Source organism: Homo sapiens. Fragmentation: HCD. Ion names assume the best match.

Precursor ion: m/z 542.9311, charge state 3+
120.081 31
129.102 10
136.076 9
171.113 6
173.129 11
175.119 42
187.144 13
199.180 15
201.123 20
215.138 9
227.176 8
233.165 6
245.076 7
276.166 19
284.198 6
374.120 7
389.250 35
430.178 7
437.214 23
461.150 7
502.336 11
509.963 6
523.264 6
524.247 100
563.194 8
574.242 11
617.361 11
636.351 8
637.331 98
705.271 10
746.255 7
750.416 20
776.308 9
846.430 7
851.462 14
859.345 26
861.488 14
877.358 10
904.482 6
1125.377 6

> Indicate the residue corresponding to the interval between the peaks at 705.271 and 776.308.
The residue mass of alanine (A) is 71.037, which matches the gap of 71.037.

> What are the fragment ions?
175.119: y1
437.214: y3
524.247: y4
637.331: y5
750.416: y6
851.462: y7
201.123: b2
705.271: b6
776.308: b7
877.358: b8
904.482: y8-H2O
859.345: b8-H2O
173.129: a2
187.144: internal TI-CO
199.180: internal IL-CO
215.138: internal TI
227.176: internal IL
245.076: internal DE
374.120: internal DEE
461.150: internal SDEE
120.081: immonium F

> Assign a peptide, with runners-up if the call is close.
LSDEEMATILSFN[Deamidated]R
Estimated confidence: secure
Also possible: none

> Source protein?
Aldo-keto reductase family 1 member B10 (AKR1B10, O60218), residues 281 to 294 (shared; other genes: 1).